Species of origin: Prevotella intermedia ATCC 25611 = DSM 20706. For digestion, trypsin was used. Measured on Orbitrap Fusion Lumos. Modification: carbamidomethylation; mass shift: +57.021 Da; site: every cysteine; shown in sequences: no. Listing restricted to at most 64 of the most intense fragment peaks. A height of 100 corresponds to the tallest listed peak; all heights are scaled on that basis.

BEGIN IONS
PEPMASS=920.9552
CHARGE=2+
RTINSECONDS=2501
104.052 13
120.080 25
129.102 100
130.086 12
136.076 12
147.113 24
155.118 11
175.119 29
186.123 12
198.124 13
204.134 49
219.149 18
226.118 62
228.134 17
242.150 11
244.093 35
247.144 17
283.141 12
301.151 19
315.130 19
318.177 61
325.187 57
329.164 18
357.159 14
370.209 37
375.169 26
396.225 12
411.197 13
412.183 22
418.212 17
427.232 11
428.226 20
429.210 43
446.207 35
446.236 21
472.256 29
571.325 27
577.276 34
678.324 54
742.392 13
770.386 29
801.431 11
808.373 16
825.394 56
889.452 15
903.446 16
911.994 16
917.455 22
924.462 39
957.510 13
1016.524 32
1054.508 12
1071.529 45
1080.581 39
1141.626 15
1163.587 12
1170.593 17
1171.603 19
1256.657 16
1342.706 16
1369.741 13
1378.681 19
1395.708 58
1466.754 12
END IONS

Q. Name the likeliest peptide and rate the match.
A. KMDAPQVFVFTMQNGK, 0.99

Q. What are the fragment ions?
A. {"104.05": "immonium M", "120.08": "immonium F", "129.10": "y1-H2O", "130.09": "y1-NH3", "147.11": "y1", "186.12": "y2-H2O", "198.12": "int(PQ-CO)", "204.13": "y2", "219.15": "int(VF-CO)", "226.12": "int(PQ)", "228.13": "int(QV)", "247.14": "int(VF)", "301.15": "y3-NH3", "318.18": "y3", "325.19": "int(PQV)", "357.16": "b3-H2O", "375.17": "b3", "396.23": "int(APQV)", "412.18": "int(DAPQ)", "418.21": "a4", "428.23": "y4-H2O", "429.21": "y4-NH3", "446.21": "b4", "446.24": "y4", "472.26": "int(PQVF)", "571.33": "int(PQVFV)", "577.28": "y5", "678.32": "y6", "742.39": "a7", "770.39": "b7", "808.37": "y7-NH3", "825.39": "y7", "917.46": "b8", "924.46": "y8", "1016.52": "b9", "1054.51": "y9-NH3", "1071.53": "y9", "1163.59": "b10", "1170.59": "y10", "1171.60": "y10 isotope", "1378.68": "y12-NH3", "1466.75": "y13"}

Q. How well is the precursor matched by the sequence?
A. Compared with the calculated m/z (920.9579), the error amounts to -2.9 ppm.